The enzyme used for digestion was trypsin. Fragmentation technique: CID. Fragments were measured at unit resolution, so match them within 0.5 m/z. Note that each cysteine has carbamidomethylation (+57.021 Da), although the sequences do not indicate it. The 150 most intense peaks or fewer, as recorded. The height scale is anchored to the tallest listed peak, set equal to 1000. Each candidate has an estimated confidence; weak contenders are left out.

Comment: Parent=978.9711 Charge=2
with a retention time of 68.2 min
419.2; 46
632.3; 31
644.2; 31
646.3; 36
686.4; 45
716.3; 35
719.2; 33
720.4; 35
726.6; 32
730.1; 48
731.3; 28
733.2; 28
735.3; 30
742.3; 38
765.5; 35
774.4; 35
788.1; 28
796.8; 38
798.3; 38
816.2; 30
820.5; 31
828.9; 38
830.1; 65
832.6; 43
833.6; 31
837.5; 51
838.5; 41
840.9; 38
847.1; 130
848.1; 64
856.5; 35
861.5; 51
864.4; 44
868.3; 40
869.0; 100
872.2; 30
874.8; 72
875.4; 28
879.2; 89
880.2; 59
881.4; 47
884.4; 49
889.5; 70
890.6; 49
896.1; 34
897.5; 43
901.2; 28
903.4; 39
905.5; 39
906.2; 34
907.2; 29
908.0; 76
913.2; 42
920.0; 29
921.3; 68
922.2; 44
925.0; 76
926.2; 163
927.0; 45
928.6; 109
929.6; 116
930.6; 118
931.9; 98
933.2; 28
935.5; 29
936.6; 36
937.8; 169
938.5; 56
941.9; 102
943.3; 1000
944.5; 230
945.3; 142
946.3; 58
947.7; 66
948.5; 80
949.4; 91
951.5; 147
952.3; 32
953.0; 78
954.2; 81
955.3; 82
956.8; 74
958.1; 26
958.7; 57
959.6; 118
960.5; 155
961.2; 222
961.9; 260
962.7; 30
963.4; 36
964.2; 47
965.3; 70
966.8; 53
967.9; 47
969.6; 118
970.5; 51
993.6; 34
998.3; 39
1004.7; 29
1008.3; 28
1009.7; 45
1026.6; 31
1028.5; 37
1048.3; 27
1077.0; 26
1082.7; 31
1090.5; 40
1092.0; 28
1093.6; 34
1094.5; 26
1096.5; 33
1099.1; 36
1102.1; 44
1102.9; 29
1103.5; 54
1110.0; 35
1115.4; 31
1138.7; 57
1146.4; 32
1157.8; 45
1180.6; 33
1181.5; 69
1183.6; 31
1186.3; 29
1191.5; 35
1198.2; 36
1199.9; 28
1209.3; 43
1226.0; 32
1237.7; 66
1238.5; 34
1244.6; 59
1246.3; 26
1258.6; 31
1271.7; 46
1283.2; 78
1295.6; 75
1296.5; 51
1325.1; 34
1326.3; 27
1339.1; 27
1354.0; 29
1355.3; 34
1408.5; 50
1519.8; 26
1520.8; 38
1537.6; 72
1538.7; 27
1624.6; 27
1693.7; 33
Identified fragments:
632.3 y5
644.2 b6-18
733.2 y6
847.1 y15(2+)
864.4 y7
1093.6 b10
1181.5 y10
1295.6 y11
1296.5 y11 M+1
Putative peptide: YTVGQINSTEMTDAIWK (high, 90%)
Modifications: none; Formula: C86H133N21O29S; Monoisotopic mass: 1955.9299 Da; Mass error: -1.1 ppm; Share of listed intensity explained: 5%; Measured neutral mass: 1955.928 Da